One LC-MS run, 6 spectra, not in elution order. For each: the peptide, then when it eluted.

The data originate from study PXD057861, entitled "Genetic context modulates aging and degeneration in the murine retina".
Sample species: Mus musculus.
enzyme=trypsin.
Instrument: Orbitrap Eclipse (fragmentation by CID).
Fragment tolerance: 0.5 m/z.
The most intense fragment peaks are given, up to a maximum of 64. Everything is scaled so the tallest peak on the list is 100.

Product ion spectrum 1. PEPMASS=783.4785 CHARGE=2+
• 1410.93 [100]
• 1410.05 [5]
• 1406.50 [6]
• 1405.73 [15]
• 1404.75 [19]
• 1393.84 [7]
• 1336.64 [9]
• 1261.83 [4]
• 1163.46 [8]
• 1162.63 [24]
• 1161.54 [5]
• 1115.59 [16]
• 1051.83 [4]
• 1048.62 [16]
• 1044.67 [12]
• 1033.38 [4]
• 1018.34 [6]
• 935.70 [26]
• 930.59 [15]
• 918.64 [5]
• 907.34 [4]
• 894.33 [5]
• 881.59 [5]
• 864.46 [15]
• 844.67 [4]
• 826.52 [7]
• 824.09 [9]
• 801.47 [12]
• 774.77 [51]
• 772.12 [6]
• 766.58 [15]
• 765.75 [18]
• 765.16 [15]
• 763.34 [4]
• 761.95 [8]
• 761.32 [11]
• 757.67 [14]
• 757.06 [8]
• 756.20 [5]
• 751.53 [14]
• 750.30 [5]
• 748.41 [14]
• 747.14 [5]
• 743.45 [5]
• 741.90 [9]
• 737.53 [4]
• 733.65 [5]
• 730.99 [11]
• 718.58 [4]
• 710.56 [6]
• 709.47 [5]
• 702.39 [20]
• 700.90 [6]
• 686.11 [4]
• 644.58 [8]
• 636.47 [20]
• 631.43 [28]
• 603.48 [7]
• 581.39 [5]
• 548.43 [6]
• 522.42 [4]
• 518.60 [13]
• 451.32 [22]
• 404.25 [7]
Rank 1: (tmtpro)-VNLAVENAK(tmtpro)
Conf.: 99%
Lower-ranked matches: none close
Interpreted peaks: y(1) at 451.32, y(2) at 522.42, y(3) at 636.47, y(5) at 864.46, y(6) at 935.70, y(7) at 1048.62, y(8) at 1162.63, b(1) at 404.25, b(3) at 631.43, b(4) at 702.39, b(5) at 801.47, b(6) at 930.59, b(7) at 1044.67, b(8) at 1115.59, y(4)-NH3 at 748.41, a(3) at 603.48, precursor-H2O²⁺ at 774.77, y(8) M+1 at 1163.46
Retention time: 68.2 min

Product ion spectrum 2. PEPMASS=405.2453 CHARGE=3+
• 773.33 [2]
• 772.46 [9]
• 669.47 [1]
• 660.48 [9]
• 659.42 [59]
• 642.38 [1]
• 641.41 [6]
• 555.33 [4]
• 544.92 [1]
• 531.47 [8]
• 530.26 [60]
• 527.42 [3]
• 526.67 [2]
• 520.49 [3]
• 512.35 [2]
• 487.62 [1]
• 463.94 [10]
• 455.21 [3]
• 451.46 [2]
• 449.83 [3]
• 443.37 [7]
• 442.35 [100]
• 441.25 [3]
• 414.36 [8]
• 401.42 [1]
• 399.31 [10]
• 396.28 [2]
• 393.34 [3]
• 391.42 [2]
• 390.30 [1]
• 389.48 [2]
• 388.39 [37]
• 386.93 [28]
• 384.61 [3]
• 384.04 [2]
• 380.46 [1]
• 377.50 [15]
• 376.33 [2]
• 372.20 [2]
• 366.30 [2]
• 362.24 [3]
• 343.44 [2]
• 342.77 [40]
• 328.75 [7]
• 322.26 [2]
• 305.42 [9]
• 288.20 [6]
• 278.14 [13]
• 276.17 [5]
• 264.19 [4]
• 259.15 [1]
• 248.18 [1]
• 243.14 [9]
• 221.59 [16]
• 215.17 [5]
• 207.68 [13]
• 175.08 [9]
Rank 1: (tmtpro)-HIEELLR
Conf.: 99%
Lower-ranked matches: none close
Interpreted peaks: y(1) at 175.08, y(2) at 288.20, y(4) at 530.26, y(5) at 659.42, y(6) at 772.46, y(6)²⁺ at 386.93, b(1) at 442.35, b(1)²⁺ at 221.59, b(2) at 555.33, b(2)²⁺ at 278.14, b(3)²⁺ at 342.77, b(5)²⁺ at 463.94, b(6)²⁺ at 520.49, y(5)-H2O at 641.41, a(1) at 414.36, a(2) at 527.42, precursor-H2O³⁺ at 399.31, b(1) M+1 at 443.37, y(5)-H2O M+1 at 642.38, y(5) M+1 at 660.48, y(6) M+1 at 773.33
Retention time: 58.8 min

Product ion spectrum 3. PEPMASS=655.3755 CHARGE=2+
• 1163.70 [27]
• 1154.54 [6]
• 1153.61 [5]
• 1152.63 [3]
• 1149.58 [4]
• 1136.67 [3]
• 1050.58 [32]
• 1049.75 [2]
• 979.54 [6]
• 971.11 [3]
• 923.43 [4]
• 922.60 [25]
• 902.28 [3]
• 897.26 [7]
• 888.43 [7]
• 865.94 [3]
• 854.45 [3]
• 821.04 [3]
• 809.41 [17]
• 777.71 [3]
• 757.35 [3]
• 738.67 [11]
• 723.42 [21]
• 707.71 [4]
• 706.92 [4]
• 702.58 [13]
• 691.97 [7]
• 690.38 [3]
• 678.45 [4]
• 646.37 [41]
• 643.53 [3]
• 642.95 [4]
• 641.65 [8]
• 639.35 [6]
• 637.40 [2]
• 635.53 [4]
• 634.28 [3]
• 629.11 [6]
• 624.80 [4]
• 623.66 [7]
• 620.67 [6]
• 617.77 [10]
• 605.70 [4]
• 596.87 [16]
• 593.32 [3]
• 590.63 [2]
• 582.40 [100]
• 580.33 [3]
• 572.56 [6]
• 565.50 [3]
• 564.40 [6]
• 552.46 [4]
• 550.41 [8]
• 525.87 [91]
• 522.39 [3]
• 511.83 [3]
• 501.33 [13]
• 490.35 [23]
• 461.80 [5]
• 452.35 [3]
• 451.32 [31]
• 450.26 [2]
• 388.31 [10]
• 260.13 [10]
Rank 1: (tmtpro)-FQSAAIGALQ
Conf.: 99%
Lower-ranked matches: none close
Interpreted peaks: y(2) at 260.13, y(4) at 388.31, y(5) at 501.33, y(7) at 643.53, b(2) at 580.33, b(4) at 738.67, b(5) at 809.41, b(6) at 922.60, b(7) at 979.54, b(8) at 1050.58, b(9) at 1163.70, a(2) at 552.46, a(3) at 639.35, precursor-H2O²⁺ at 646.37, b(6) M+1 at 923.43
Retention time: 97.0 min

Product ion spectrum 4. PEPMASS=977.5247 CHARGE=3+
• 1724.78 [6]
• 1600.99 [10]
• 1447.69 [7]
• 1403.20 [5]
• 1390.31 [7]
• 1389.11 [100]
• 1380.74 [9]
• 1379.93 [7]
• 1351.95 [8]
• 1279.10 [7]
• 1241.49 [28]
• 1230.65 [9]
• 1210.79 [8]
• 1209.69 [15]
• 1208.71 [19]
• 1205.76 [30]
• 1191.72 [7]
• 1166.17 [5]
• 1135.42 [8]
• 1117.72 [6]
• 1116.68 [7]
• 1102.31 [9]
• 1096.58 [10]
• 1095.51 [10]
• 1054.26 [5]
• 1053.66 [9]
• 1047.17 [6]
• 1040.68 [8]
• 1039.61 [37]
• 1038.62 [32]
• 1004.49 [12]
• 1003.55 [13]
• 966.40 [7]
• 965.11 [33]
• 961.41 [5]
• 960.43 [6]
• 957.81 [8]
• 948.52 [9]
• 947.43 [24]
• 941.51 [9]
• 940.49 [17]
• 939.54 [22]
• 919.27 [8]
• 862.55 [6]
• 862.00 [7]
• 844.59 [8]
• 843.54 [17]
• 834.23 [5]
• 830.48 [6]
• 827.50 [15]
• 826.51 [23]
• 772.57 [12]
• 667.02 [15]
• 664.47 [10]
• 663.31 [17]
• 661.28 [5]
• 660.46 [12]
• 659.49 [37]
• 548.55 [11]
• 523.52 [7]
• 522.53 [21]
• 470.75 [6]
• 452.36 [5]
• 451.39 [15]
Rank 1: (tmtpro)-ASEAYLVGLFEDTNLC(cam)AIHAK(tmtpro)
Conf.: 99%
Lower-ranked matches: none close
Interpreted peaks: y(1) at 451.39, y(2) at 522.53, y(3) at 659.49, y(4) at 772.57, y(5) at 843.54, y(6) at 1003.55, y(7) at 1116.68, y(8) at 1230.65, y(12)²⁺ at 862.00, y(14)²⁺ at 947.43, b(4) at 663.31, b(5) at 826.51, b(6) at 939.54, b(7) at 1038.62, b(8) at 1095.51, b(8)²⁺ at 548.55, b(9) at 1208.71, b(9)-NH3 at 1191.72, y(1) M+1 at 452.36, y(2) M+1 at 523.52, y(3) M+1 at 660.46, b(5) M+1 at 827.50, y(5) M+1 at 844.59, y(7) M+1 at 1117.72, b(9) M+1 at 1209.69
Retention time: 121.2 min

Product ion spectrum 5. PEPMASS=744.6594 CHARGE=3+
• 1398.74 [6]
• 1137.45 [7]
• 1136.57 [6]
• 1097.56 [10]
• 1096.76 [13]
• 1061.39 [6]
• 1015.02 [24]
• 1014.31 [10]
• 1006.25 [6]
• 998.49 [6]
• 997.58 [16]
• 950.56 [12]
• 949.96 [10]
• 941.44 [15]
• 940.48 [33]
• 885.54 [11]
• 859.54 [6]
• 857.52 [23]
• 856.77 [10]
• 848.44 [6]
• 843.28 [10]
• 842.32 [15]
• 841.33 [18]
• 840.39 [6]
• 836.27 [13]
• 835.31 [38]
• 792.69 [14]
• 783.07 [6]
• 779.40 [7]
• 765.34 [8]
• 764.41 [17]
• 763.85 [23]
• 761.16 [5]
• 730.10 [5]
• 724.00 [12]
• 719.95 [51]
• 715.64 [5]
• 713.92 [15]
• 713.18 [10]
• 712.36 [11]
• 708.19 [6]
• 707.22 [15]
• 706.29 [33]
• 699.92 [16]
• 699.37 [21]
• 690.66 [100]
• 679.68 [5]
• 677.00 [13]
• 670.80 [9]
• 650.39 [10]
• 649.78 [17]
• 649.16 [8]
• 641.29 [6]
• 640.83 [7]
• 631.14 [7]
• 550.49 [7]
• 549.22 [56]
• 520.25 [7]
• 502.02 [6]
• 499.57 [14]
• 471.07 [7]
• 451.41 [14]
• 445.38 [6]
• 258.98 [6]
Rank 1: (tmtpro)-DYEEVGVDSVEGEGEEEG
Conf.: 99%
Lower-ranked matches: none close
Interpreted peaks: y(5) at 520.25, y(6) at 649.16, y(7) at 706.29, y(8) at 835.31, y(11) at 1136.57, b(3) at 712.36, b(4) at 841.33, b(5) at 940.48, b(6) at 997.58, b(9)²⁺ at 649.78, b(10)²⁺ at 699.37, b(11)²⁺ at 763.85, b(12)²⁺ at 792.69, b(13)²⁺ at 856.77, b(14)²⁺ at 885.54, b(15)²⁺ at 949.96, b(16)²⁺ at 1014.31, b(9)-H2O²⁺ at 640.83, b(10)-H2O²⁺ at 690.66, y(7) M+1 at 707.22, y(8) M+1 at 836.27, b(5) M+1 at 941.44, b(6) M+1 at 998.49
Retention time: 83.5 min

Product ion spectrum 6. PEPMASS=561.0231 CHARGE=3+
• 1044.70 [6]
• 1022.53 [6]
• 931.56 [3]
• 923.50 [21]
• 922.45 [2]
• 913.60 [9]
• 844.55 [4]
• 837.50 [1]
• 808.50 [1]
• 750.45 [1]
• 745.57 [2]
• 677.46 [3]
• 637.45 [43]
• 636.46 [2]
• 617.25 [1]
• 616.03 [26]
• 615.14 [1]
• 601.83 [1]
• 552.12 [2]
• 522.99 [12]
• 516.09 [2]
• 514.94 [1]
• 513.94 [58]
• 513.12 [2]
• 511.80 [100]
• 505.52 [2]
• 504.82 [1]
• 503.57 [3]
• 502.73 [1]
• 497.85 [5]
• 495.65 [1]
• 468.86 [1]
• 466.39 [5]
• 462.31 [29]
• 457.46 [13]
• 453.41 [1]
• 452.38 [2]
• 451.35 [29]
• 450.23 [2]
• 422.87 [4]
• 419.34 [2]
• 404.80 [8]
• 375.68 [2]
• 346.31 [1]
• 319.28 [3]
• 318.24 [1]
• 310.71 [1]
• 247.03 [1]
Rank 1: (tmtpro)-LIDVVSLWK(tmtpro)
Conf.: 99%
Lower-ranked matches: none close
Interpreted peaks: y(1) at 451.35, y(2) at 637.45, y(2)²⁺ at 319.28, y(3)²⁺ at 375.68, y(4) at 837.50, y(4)²⁺ at 419.34, b(4) at 745.57, b(5) at 844.55, b(5)²⁺ at 422.87, b(6) at 931.56, b(6)²⁺ at 466.39, b(7) at 1044.70, b(7)²⁺ at 522.99, b(8)²⁺ at 616.03, b(6)-H2O at 913.60, b(6)-H2O²⁺ at 457.46, b(7)-H2O²⁺ at 513.94, y(1) M+1 at 452.38
Retention time: 133.2 min